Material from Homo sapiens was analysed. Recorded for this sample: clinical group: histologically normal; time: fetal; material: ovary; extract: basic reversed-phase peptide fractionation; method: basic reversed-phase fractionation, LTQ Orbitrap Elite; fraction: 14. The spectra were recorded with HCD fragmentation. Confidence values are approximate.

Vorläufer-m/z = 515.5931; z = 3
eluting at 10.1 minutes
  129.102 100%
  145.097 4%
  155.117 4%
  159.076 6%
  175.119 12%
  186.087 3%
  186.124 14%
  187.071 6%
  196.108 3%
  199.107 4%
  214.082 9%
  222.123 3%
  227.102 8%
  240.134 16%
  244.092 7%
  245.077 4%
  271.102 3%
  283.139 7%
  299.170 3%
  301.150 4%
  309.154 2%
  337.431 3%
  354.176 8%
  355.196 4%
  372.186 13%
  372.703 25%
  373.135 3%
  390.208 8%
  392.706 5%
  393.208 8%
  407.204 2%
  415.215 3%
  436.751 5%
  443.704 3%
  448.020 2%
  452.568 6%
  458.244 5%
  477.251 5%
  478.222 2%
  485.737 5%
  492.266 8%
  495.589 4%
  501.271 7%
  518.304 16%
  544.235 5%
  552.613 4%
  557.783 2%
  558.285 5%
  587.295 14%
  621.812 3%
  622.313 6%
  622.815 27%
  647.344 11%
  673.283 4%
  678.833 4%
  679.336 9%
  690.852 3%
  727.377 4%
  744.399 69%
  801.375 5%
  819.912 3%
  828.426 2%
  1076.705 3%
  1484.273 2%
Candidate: DGKAGDEKPEKSQR, probability 99%
Mods: none
Precursor error: -1.0 ppm
Protein match: PEST proteolytic signal-containing nuclear protein (PCNP, Q8WW12)
Stretches of unproven order: G5-D6, S12-Q13
Interpreted peaks:
y1	175.12
int(GK)	186.12
int(PE-28)	199.11
int(PE)	227.10
int(AGD)	244.09
int(DE)	245.08
b3-18	283.14
b3	301.15
b4-18	354.18
int(EKP)	355.20
b4	372.19
y6^2	372.70
int(AGDE)	373.14
y3	390.21
y7^2	436.75
y12^3	458.24
y13^3	477.25
y8-18^2	492.27
y8^2	501.27
y4	518.30
b6	544.24
y10^2	587.30
y11^2	622.82
y5	647.34
b7	673.28
y6-17	727.38
y6	744.40
b8	801.38